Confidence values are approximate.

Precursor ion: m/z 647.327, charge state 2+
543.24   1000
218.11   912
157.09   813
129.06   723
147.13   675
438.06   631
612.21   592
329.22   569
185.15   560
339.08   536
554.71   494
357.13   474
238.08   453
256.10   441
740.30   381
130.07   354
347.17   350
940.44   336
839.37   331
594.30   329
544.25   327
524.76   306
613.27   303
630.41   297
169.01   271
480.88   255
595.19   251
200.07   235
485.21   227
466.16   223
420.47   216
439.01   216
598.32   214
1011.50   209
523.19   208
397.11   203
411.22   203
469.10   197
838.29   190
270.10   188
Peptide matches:
1. SPATVKS[Phospho]PVEAK 99%
Modifications: phosphorylation on S7
Protein match: Neurofilament heavy polypeptide (Nefh, P16884)
Residues: 648-659
Measured neutral mass: 1292.639 Da
Residues whose order the peaks leave open: S1-P2, K6-S7, P8-V9
Annotation:
543.24,y5
218.11,y2
157.09,a2
129.06,y1-H2O
147.13,y1
612.21,y6-H3PO4
185.15,b2
339.08,b4-H2O
357.13,b4
238.08,b3-H2O
256.10,b3
347.17,y3
940.44,y9-H3PO4
544.25,y5 iso1
613.27,y6-H3PO4 iso1
200.07,y2-H2O
420.47,y8-H3PO4(2+)
598.32,precursor-H3PO4(2+)
1011.50,y10-H3PO4
469.10,y8(2+)
838.29,y7

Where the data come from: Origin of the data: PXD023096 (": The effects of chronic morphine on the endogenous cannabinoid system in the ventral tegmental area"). The sample was sourced from Rattus norvegicus. The sample: strain: Sprague Dawley; material: ventral tegmental area tissue; extract: RIPA lysate, SDS-PAGE in-gel trypsin digest. The spectra were recorded on Orbitrap Fusion Lumos. Fragment masses are of low resolution, good to about 0.5 m/z.